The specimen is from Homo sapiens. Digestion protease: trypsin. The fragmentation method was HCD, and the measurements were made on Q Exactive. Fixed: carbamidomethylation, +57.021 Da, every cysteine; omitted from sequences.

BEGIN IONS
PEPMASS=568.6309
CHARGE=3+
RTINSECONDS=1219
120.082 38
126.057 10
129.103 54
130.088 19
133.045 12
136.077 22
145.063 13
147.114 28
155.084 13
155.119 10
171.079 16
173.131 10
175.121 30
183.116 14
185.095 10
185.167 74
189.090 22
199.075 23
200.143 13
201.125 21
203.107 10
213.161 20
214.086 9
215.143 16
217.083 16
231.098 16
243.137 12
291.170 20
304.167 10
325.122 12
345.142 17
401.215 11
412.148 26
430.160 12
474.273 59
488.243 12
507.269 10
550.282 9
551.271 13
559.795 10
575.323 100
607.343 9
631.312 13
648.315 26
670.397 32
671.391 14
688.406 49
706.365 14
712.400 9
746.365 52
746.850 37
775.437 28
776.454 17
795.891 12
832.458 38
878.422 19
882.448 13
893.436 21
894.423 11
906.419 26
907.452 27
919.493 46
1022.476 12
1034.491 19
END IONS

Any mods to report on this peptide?
No modifications to list.

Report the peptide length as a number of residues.
Its length is 15 residues.

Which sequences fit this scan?
LVTENLKEEPMESGK
Conf.: confident

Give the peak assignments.
185.167 [a2] | 129.103 [y1-H2O] | 746.365 [y13 2+] | 147.114 [y1] | 648.315 [y6] | 213.161 [b2] | 291.170 [y3] | 1034.491 [y9] | 130.088 [y1-NH3] | 631.312 [y11 2+] | 795.891 [y14 2+]

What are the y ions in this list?
y1, y3, y6, y9, y11, y13 and y14.

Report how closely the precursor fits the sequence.
By calculation the m/z is 568.6222, which means an error of +15.3 ppm.

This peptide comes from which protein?
Anoctamin-10 (ANO10, Q9NW15), residues 642 to 656.